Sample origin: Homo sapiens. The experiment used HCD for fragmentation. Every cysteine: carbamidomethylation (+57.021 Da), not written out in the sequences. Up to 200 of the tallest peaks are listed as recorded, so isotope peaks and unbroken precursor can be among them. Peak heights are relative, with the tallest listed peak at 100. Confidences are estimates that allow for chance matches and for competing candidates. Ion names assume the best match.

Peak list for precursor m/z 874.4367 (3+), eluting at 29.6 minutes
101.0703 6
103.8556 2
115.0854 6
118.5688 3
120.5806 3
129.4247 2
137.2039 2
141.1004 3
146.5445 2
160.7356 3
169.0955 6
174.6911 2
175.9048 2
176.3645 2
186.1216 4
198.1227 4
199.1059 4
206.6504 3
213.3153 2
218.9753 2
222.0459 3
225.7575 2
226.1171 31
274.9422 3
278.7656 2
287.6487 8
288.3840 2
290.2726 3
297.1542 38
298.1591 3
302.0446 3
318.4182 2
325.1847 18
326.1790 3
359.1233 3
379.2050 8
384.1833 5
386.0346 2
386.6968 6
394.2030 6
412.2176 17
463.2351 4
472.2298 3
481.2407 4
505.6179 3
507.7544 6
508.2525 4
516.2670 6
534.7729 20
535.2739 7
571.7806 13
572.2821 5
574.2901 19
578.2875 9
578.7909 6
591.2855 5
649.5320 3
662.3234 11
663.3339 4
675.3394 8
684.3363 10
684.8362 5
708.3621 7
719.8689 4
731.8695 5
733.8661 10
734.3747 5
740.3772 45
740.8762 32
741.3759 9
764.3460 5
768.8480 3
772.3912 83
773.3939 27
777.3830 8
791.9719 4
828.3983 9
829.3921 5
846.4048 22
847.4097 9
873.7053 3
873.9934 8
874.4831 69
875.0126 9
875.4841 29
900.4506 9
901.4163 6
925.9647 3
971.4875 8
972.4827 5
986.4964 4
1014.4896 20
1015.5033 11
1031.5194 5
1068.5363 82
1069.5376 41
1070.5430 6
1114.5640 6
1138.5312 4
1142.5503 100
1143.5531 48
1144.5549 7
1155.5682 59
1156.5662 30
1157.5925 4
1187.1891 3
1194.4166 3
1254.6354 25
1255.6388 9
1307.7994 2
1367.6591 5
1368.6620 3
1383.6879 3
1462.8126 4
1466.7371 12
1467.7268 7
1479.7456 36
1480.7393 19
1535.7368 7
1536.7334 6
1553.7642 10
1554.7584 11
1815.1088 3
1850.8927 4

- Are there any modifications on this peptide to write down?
  None.

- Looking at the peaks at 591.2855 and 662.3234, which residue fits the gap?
  Gap: 71.0379 | Match: alanine (A) | Residue mass: 71.0371

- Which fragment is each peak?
  574.2901 (y6) | 287.6487 (y6 2+) | 675.3394 (y7 +T) | 772.3912 (y8 +P) | 386.6968 (y8 2+) | 900.4506 (y9 +Q) | 971.4875 (y10 +A) | 1068.5363 (y11 +P) | 534.7729 (y11 2+) | 1155.5682 (y12 +S) | 578.2875 (y12 2+) | 1254.6354 (y13 +V) | 1479.7456 (y15 +PQ) | 740.3772 (y15 2+) | 379.2050 (b3 +IQH) | 591.2855 (b5 +PD) | 662.3234 (b6 +A) | 846.4048 (b8 +PS) | 472.2298 (b9 2+ +P) | 1014.4896 (b10 +A) | 507.7544 (b10 2+) | 1142.5503 (b11 +Q) | 571.7806 (b11 2+) | 1367.6591 (b13 +PQ) | 684.3363 (b13 2+) | 1466.7371 (b14 +V) | 733.8661 (b14 2+) | 1553.7642 (b15 +S) | 777.3830 (b15 2+) | 1138.5312 (y12-NH3) | 731.8695 (y15-NH3 2+) | 828.3983 (b8-H2O) | 1535.7368 (b15-H2O) | 986.4964 (a10) | 1114.5640 (a11) | 141.1004 (int AP-CO) | 169.0955 (int AP) | 198.1227 (int QP-CO) | 199.1059 (int PT) | 226.1171 (int QP) | 297.1542 (int PAQ) | 325.1847 (int PQV) | 384.1833 (int SPAQ) | 394.2030 (int PAQP) | 412.2176 (int PQVS) | 481.2407 (int PSPAQ) | 101.0703 (imm. Q) | 298.1591 (int PAQ iso1) | 508.2525 (b10 2+ iso1) | 535.2739 (y11 2+ iso1) | 572.2821 (b11 2+ iso1) | 578.7909 (y12 2+ iso1) | 684.8362 (b13 2+ iso1) | 740.8762 (y15 2+ iso1) | 741.3759 (y15 2+ iso2) | 773.3939 (y8 iso1) | 847.4097 (b8 iso1) | 972.4827 (y10 iso1) | 1069.5376 (y11 iso1) | 1070.5430 (y11 iso2) | 1143.5531 (b11 iso1) | 1144.5549 (b11 iso2) | 1156.5662 (y12 iso1) | 1255.6388 (y13 iso1) | 1368.6620 (b13 iso1) | 1480.7393 (y15 iso1) | 1536.7334 (b15-H2O iso1) | 1554.7584 (b15 iso1)

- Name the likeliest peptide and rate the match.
  IQHPDAPSPAQPQVSPAQPTPSTGGR (prob. 0.99)

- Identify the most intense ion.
  That peak, m/z 1142.5503, is b11: the first 11 residues (IQHPDAPSPAQ), charge 1+.

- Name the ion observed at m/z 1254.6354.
  It is y13 at m/z 1254.6354: the last 13 residues (VSPAQPTPSTGGR), charge 1+.

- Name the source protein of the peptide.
  Cyclic AMP-dependent transcription factor ATF-7 (ATF7, P17544), residues 297 to 322.